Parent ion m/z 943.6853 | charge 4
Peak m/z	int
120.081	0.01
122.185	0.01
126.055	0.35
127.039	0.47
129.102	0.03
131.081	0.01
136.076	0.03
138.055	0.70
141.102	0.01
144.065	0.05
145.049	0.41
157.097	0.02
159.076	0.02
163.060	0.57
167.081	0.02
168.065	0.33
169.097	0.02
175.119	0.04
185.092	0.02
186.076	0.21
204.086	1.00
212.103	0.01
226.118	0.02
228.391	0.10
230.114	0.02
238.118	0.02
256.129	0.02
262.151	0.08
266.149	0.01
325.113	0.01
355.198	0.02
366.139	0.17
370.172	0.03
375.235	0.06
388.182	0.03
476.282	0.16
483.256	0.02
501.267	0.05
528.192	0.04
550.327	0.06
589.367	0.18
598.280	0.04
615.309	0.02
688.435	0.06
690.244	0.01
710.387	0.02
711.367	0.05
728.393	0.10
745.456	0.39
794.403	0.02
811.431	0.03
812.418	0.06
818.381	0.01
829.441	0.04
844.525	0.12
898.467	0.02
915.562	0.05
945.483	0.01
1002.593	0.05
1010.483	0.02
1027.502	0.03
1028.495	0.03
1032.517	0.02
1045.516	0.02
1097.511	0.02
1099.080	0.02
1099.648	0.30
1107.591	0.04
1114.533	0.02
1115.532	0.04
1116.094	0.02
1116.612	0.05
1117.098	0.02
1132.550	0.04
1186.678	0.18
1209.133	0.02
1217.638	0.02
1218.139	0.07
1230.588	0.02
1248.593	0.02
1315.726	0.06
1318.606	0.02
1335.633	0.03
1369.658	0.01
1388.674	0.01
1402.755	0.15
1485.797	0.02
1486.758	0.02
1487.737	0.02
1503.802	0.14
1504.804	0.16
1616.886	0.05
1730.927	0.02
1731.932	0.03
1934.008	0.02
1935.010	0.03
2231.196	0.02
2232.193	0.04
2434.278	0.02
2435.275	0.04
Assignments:
175.119 → y1
262.151 → y2
375.235 → y3
476.282 → y4
589.367 → y5
688.435 → y6
745.456 → y7
844.525 → y8
915.562 → y9
1002.593 → y10
1099.648 → y11
550.327 → y11++
1186.678 → y12
1315.726 → y13
1402.755 → y14
1503.802 → y15
1616.886 → y16
1730.927 → y17
159.076 → b2
388.182 → b4
501.267 → b5
615.309 → b6
728.393 → b7
829.441 → b8
1045.516 → b10
1132.550 → b11
1485.797 → y15-H2O
370.172 → b4-H2O
483.256 → b5-H2O
598.280 → b6-NH3
710.387 → b7-H2O
711.367 → b7-NH3
811.431 → b8-H2O
812.418 → b8-NH3
898.467 → b9-H2O
1027.502 → b10-H2O
1028.495 → b10-NH3
1114.533 → b11-H2O
1369.658 → b14-H2O
131.081 → a2
138.055 → HexNAc fragment oxonium
144.065 → HexNAc fragment oxonium
168.065 → HexNAc-2H2O oxonium
186.076 → HexNAc-H2O oxonium
204.086 → HexNAc oxonium
366.139 → HexHexNAc oxonium
528.192 → Hex2HexNAc oxonium
1116.094 → Y0++
1217.638 → Y1++
2231.196 → Y0
2434.278 → Y1
129.102 → VG-CO internal
157.097 → VG internal
167.081 → SP-H2O internal
185.092 → SP internal
212.103 → TQ-H2O internal
230.114 → TQ internal
238.118 → PSA-H2O internal
256.129 → PSA internal
355.198 → PSAV internal
1218.139 → Y1++ iso1
1504.804 → y15 iso1
1731.932 → y17 iso1
2232.193 → Y0 iso1
2435.275 → Y1 iso1
Possible peptides: {"SATQLN[Glycan:HexNAc2Hex7]LTSESPSAVGVLTLSR": "good, 90%"}
Mods: an N-glycan of composition HexNAc2Hex7 on N6 | Theoretical neutral mass: 3770.7090 Da | Mass error: +0.8 ppm | Share of listed intensity explained: 70% | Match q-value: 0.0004 | Residues the ladder does not order: S1-A2, T3-Q4

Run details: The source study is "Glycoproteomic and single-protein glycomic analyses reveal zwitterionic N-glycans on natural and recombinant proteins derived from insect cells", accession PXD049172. The study covers Spodoptera frugiperda and Trichoplusia ni. Qualitative glycoproteomic survey of the native N-glycoproteome of insect cell lines used for recombinant protein production, looking for non-human glycan features such as phosphorylcholine and glucuronic acid. Whole-cell tryptic digests were enriched for glycopeptides by ion-pairing HILIC, and individual fractions were analysed by LC-MS/MS. These runs are fractions of a single pooled Sf9 sample. Experimental condition: strain: Sf9; material: whole cell lysate; medium: IPL-41 medium without additives; time: 4 days; extract: tryptic glycopeptides, IP-HILIC enriched; fraction: IP-HILIC fraction 35. Proteolysis was carried out with trypsin. Instrument used: Orbitrap Exploris 480.